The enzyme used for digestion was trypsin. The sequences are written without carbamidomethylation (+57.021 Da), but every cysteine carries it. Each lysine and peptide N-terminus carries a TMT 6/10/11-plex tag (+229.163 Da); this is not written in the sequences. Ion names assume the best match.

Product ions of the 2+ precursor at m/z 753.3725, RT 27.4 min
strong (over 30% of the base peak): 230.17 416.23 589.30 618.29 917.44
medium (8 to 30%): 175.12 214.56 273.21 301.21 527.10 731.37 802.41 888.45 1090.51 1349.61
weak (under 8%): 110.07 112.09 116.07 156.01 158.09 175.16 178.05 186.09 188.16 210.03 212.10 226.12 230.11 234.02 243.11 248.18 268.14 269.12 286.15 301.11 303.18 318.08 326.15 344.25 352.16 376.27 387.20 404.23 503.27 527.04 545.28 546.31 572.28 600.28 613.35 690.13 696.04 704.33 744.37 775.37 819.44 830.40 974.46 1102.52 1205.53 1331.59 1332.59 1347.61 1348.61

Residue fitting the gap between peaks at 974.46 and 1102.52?
Between the peaks lies a gap of 128.06, matching glutamine (Q), for which the residue mass is 128.06.

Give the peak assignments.
175.12 -> y_1, 303.18 -> y_2, 404.23 -> y_3, 589.30 -> y_5, 704.33 -> y_6, 775.37 -> y_7, 888.45 -> y_8, 1090.51 -> y_10, 1205.53 -> y_11, 301.21 -> b_1, 416.23 -> b_2, 503.27 -> b_3, 618.29 -> b_4, 731.37 -> b_5, 802.41 -> b_6, 917.44 -> b_7, 974.46 -> b_8, 1102.52 -> b_9, 158.09 -> y_1-NH3, 286.15 -> y_2-NH3, 387.20 -> y_3-NH3, 572.28 -> y_5-NH3, 600.28 -> b_4-H2O, 273.21 -> a_1, 744.37 -> p-H2O^2, 186.09 -> GQ internal, 212.10 -> QT-H2O internal, 230.11 -> QT internal, 301.11 -> DGQ internal, 112.09 -> imm R-NH3, 230.17 -> intact tag

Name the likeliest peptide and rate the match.
ADSDIADGQTQR (confidence 99%)

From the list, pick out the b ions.
b1, b2, b3, b4, b5, b6, b7, b8 and b9.